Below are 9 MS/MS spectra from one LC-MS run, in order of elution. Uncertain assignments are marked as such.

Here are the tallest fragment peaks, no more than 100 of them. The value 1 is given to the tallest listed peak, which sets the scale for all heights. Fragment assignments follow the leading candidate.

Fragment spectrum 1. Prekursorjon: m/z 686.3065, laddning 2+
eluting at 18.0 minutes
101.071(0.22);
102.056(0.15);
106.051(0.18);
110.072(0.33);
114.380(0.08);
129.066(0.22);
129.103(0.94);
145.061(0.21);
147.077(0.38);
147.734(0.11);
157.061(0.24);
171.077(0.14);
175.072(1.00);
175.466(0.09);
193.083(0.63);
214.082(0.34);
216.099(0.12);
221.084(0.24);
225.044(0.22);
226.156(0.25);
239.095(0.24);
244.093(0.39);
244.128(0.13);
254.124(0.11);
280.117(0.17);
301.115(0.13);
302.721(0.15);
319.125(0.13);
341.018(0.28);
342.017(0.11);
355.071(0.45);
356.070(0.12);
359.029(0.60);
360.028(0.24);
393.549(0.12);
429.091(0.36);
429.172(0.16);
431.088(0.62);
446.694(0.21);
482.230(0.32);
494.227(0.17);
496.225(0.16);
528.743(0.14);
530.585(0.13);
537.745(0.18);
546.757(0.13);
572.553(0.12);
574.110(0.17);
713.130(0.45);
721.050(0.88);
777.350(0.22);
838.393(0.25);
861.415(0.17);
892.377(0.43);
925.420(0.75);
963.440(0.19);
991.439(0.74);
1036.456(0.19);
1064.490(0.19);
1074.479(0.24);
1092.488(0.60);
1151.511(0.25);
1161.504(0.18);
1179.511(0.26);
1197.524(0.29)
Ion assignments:
101.07	Imm-Q
106.05	y1
145.06	internal SG
147.08	a2
157.06	b2-H2O
175.07	b2
193.08	y2
214.08	b3-H2O
216.10	internal SQ
280.12	y3
301.12	b4-H2O
319.13	b4
429.17	b5-H2O
446.69	b9^2
496.23	b10^2
537.75	b11-H2O^2
546.76	b11^2
777.35	b8
838.39	y8
892.38	b9
925.42	y9
991.44	b10
1036.46	y10-NH3
1074.48	b11-H2O
1092.49	b11
1161.50	b12-H2O
1179.51	b12
1197.52	y12
What it could be:
* SSGSQSSRDVTSSS	0.99
Observed mass: 1370.598 Da

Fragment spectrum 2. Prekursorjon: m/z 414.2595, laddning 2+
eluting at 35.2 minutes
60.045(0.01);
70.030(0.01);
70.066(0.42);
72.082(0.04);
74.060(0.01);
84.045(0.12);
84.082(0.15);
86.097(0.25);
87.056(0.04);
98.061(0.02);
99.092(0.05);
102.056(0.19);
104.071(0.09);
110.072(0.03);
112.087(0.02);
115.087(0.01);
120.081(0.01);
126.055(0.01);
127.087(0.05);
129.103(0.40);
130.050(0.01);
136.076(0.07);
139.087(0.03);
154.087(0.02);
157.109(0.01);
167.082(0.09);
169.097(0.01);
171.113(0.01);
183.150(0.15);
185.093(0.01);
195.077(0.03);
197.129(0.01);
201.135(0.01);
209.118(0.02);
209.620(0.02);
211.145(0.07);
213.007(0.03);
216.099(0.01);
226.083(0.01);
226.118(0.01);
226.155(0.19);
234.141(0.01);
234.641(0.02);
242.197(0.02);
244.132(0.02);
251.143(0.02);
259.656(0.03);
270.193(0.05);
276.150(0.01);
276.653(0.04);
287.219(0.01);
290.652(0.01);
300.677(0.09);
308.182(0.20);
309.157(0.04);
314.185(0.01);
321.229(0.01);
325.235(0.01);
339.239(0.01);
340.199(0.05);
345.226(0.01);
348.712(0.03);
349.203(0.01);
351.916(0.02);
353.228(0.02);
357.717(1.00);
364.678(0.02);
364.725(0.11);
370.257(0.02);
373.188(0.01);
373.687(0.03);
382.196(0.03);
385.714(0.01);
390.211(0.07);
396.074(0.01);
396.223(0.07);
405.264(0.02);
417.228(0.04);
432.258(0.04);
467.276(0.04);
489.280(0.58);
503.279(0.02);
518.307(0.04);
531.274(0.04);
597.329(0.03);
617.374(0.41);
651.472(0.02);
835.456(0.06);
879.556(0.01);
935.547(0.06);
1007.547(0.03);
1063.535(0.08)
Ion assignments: -
What it could be: no reliable match
Observed mass: 826.504 Da

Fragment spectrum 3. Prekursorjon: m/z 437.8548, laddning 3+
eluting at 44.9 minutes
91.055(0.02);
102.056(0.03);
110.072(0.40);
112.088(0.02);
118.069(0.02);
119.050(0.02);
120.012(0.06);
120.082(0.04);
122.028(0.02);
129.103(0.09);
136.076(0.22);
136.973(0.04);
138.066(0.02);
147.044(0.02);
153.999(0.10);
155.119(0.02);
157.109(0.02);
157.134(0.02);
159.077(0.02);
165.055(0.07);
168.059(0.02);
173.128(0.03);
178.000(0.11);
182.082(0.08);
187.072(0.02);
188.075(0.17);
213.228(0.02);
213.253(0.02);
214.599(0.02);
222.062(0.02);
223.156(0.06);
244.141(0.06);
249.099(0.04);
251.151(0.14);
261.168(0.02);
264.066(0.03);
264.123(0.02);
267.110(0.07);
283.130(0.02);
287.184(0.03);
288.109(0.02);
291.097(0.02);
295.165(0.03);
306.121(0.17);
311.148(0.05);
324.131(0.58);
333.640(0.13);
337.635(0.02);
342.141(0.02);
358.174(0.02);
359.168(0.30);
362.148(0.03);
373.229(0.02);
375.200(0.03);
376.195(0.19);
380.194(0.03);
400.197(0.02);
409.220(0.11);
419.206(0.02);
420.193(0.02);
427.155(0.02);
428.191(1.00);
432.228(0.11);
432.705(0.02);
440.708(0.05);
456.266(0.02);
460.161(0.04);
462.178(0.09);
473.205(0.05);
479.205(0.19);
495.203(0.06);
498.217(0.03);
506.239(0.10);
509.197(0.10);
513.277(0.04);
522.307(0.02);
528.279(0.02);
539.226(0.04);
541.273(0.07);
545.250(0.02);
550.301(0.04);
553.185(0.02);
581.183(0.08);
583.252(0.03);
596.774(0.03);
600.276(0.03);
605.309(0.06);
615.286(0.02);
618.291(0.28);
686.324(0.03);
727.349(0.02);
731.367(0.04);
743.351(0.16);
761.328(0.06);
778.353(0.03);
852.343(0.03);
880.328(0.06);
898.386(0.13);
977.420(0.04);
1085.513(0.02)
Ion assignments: -
What it could be: no confident match
Observed mass: 1310.543 Da

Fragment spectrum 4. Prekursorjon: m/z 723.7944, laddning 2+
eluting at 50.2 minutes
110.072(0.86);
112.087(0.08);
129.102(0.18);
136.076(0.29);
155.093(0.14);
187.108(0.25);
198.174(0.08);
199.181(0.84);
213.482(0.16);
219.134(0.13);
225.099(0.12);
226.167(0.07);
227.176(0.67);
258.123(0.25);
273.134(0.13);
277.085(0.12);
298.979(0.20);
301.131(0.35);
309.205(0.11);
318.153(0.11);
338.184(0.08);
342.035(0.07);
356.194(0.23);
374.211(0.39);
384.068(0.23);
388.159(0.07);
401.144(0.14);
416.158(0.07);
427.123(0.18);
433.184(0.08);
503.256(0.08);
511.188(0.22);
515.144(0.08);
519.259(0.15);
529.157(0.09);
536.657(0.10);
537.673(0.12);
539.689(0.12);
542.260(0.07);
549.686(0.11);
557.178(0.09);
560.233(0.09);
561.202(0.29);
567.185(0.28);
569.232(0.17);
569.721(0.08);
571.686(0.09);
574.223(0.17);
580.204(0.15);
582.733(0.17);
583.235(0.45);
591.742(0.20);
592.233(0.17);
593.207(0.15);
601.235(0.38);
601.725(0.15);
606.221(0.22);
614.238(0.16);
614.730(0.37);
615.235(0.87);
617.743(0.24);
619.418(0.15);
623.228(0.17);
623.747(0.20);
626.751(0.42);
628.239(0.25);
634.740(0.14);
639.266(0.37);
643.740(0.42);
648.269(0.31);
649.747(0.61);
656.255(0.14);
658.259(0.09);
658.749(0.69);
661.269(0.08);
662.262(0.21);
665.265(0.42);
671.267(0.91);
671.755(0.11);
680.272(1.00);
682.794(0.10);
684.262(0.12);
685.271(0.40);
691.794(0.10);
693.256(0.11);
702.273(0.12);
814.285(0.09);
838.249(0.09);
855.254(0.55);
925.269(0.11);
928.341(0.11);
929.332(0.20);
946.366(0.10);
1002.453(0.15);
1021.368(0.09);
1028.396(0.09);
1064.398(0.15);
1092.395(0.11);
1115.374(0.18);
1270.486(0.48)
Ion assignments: -
What it could be: not identified
Observed mass: 1445.574 Da

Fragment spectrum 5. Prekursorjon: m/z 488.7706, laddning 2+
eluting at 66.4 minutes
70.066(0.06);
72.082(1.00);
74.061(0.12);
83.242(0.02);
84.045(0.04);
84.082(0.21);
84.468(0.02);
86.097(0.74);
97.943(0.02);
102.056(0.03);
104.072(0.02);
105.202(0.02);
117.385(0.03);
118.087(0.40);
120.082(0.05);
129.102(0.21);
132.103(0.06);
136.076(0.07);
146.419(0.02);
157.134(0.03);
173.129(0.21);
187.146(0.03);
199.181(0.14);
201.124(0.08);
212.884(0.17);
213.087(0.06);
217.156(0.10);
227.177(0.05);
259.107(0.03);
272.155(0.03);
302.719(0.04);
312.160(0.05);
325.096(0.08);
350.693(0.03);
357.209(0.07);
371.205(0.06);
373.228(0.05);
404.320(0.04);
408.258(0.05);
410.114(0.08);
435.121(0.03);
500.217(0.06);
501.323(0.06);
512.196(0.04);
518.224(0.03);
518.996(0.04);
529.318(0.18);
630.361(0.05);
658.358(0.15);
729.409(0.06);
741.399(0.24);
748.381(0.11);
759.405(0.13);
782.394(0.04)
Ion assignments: -
What it could be: no confident match
Observed mass: 975.527 Da

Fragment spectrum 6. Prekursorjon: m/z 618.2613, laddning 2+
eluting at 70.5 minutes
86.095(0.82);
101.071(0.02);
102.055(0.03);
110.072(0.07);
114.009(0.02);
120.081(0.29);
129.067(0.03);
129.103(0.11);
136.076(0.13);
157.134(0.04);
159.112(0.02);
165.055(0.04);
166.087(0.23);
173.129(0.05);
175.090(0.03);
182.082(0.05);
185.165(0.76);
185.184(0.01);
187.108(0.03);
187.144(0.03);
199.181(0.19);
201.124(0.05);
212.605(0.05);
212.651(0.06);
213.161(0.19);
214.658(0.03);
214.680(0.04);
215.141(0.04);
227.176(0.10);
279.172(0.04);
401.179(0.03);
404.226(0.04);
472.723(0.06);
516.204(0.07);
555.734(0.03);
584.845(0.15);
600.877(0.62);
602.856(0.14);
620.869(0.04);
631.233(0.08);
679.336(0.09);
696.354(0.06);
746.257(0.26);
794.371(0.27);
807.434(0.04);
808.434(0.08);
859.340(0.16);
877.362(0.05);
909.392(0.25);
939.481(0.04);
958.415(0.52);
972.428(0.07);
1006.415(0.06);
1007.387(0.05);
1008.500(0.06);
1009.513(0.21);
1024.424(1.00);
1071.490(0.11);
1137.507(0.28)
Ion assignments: -
What it could be: none found
Observed mass: 1234.508 Da
A peptide near this m/z would explain some peaks: VLDDDREDLF (2+, m/z 618.79): y1 166.09, b2 213.16, y2 279.17, y6 794.37, y7 909.39, b8 958.42, y8 1024.42, b9 1071.49, y9 1137.51

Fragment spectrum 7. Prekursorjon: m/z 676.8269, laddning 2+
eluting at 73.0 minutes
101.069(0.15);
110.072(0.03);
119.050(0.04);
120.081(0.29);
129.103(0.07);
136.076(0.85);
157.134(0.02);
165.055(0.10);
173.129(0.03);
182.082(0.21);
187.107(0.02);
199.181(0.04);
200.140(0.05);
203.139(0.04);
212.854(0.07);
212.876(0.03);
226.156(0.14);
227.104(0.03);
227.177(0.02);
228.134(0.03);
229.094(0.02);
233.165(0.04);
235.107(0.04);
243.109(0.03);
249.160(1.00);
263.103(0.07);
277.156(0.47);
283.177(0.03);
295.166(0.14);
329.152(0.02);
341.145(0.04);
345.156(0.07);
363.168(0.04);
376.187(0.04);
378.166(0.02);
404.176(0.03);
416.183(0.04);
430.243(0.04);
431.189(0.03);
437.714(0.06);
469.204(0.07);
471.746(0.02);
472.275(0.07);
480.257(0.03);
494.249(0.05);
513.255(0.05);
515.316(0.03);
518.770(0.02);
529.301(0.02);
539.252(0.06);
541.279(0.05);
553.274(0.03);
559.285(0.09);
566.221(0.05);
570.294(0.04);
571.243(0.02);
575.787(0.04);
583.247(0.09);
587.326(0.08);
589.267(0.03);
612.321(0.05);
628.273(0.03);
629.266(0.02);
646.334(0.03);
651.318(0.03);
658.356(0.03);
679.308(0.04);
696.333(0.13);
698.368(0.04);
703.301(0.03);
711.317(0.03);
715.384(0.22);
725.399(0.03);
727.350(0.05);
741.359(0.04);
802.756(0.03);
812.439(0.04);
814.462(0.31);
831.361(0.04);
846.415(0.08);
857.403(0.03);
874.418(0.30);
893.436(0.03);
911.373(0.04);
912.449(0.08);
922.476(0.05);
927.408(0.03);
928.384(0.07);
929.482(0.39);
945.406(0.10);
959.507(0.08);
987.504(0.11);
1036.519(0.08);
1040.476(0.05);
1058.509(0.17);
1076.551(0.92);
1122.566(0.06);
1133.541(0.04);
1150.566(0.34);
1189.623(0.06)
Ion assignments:
120.08	Imm-F
136.08	Imm-Y
182.08	y1
235.11	b2
295.17	y2
341.15	internal PEN
345.16	b3-H2O
363.17	b3
469.20	internal QPEN
571.24	b5-H2O
583.25	internal PENQN
589.27	b5
696.33	internal PENQNL
703.30	b6
831.36	b7
893.44	y7
927.41	b8-H2O
928.38	b8-NH3
945.41	b8
1040.48	b9-H2O
1058.51	b9
What it could be:
* FSQPENQNLLY	0.99
Observed mass: 1351.639 Da
Likely interfering peptide: YLFDVQRNNIA (2+, m/z 676.86): y2 203.14, b2 277.16, b4 539.25, y5 587.33, y6 715.38, b7 922.48, y8 929.48, b8 1036.52, y9 1076.55, b9 1150.57

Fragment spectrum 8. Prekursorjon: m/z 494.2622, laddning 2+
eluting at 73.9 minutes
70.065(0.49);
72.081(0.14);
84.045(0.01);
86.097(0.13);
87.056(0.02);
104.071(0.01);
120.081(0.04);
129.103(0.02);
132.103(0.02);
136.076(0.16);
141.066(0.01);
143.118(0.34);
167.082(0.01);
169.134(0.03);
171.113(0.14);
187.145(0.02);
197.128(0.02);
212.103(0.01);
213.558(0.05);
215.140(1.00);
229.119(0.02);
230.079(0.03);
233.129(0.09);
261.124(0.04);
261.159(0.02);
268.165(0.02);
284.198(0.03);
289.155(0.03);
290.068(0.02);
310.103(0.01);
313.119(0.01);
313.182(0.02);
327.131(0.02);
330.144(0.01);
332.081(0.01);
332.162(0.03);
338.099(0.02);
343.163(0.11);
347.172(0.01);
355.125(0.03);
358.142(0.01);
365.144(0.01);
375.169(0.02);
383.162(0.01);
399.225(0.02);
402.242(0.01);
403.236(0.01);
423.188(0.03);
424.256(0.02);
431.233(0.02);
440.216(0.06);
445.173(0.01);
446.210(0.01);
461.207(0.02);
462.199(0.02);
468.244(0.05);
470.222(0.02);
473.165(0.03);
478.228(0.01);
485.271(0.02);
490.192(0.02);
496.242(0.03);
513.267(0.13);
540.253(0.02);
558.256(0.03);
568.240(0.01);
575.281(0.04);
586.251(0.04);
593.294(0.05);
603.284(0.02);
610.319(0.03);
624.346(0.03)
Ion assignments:
70.07	Imm-P
72.08	Imm-V
86.10	Imm-L/I
87.06	Imm-N
136.08	Imm-Y
143.12	a2
171.11	b2
197.13	y2-H2O
212.10	internal NP
215.14	y2
229.12	internal LD
230.08	internal DN
233.13	internal PY-CO
261.12	internal PY
284.20	b3
327.13	internal DNP
343.16	internal LDN
375.17	internal NPY
399.23	b4
440.22	internal LDNP
485.27	a5
490.19	internal DNPY
496.24	b5-NH3
513.27	b5
593.29	b6-NH3
610.32	b6
What it could be:
* AVLDNPYPV	0.90
Observed mass: 986.510 Da

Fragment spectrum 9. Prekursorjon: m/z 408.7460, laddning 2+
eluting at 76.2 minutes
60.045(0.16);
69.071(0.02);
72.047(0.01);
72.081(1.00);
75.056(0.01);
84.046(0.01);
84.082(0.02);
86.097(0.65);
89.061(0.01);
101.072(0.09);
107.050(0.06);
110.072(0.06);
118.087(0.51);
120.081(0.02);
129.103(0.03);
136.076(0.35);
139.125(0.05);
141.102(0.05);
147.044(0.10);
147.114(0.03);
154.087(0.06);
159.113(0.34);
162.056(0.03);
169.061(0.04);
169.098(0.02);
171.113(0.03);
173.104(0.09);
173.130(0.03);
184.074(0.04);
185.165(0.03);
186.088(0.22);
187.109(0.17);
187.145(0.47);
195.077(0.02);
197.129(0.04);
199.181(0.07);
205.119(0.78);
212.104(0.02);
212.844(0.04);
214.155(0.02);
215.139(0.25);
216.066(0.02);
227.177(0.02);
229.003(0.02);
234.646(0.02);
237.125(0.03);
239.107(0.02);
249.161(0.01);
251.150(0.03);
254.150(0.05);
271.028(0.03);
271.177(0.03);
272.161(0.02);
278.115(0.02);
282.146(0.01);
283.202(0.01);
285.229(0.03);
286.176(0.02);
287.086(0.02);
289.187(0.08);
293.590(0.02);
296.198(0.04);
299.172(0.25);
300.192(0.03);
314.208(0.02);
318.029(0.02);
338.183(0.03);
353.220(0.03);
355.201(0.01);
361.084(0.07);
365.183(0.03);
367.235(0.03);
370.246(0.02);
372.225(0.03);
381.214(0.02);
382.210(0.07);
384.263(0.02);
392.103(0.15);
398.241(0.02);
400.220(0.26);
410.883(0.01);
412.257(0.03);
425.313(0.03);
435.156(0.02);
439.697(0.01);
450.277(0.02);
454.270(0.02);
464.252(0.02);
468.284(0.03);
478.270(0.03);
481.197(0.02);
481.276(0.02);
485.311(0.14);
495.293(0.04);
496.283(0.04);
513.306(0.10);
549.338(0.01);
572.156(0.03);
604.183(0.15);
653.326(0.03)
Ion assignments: -
What it could be: unassigned
Observed mass: 815.477 Da

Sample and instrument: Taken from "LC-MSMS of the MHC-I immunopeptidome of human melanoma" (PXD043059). Sample species: Homo sapiens. Conditions of this sample: extract: MHC class I immunoprecipitated peptides. Protease: none. Spectra from orbitrap.